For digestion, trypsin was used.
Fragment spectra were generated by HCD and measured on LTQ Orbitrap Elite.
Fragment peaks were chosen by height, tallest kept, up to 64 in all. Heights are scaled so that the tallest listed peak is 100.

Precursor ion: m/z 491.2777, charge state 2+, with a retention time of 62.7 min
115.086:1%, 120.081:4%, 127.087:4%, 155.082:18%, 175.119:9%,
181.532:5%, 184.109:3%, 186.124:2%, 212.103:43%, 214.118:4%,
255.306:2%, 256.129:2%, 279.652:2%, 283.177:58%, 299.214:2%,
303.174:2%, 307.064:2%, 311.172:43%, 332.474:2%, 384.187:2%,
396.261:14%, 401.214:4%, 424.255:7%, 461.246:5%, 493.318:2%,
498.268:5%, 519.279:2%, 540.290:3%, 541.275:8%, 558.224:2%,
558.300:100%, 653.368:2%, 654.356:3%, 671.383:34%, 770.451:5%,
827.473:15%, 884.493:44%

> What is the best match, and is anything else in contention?
1) PGGVLPGTGAR: 99%

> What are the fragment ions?
y6 at 558.300, a4 at 283.177, y10 at 884.493, b3 at 212.103, b4 at 311.172, y7 at 671.383, b2 at 155.082, y9 at 827.473, a5 at 396.261, y1 at 175.119, y6-NH3 at 541.275, b5 at 424.255, y5 at 461.246, y8 at 770.451, a2 at 127.087, GGV internal at 214.118, y6-H2O at 540.290, a3 at 184.109, y7-NH3 at 654.356, y6++ at 279.652, PGT internal at 256.129, PGTGA internal at 384.187, y7-H2O at 653.368, y3 at 303.174

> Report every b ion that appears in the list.
b2, b3, b4 and b5.

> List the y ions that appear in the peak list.
y1, y3, y5, y6, y7, y8, y9 and y10.

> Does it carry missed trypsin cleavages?
No site was missed.